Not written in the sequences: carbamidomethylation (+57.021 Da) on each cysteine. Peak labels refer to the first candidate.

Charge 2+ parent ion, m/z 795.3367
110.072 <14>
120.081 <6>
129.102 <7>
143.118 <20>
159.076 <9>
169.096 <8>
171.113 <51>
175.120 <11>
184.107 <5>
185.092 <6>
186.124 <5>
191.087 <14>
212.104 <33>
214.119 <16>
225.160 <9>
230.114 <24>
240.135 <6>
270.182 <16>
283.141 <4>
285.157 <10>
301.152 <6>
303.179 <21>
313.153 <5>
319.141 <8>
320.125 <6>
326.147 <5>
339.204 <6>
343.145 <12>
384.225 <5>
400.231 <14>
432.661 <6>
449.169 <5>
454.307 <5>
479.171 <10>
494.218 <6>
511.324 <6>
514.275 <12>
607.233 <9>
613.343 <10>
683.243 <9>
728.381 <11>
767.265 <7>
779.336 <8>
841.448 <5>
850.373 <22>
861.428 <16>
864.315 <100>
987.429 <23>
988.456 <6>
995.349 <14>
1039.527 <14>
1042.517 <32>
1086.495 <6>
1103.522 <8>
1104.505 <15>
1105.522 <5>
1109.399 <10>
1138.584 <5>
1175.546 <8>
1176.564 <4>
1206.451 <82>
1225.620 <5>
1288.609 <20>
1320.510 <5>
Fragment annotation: y2 +HY at 319.141, y3 +C at 479.171, y5 +GA at 607.233, y6 +C at 767.265, y7 +P at 864.315, y7^2 at 432.661, y8 +M at 995.349, y9 +N at 1109.399, y10 +P at 1206.451, b2 +VA at 171.113, b3 +V at 270.182, b4 +N at 384.225, a2 at 143.118, int. NP-28 at 184.107, int. VN-28 at 186.124, int. NP at 212.104, int. VN at 214.119, int. AVN at 285.157, int. NPN at 326.147, int. PNM at 343.145, int. PCGACH at 683.243, imm. H at 110.072
Top candidate: VAVNPNMPCGACHY
Probability: 99%
Modified residues: only the fixed ones | Chemical formula: C66H100N20O20S3 | Error: +0.2 ppm | Explained intensity: 51% | Bond coverage: 10 of 13 | Protein match: 2-deoxy-scyllo-inosamine dehydrogenase (tdh, A0ABY3Z938) | Protein's organism: Streptomyces rimosus | Precursor neutral mass: 1588.659 Da | Specificity: one end was not made by the enzyme

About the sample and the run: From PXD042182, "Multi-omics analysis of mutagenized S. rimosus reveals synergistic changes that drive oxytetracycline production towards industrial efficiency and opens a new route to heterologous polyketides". The sample is from Streptomyces rimosus subsp. rimosus. Recorded for this sample: material: cells. The peptides come from proteins digested with trypsin. Acquired on Q Exactive HF. Peaks come from MaxQuant's processed lists, in which most multiply charged fragments are given as 1+.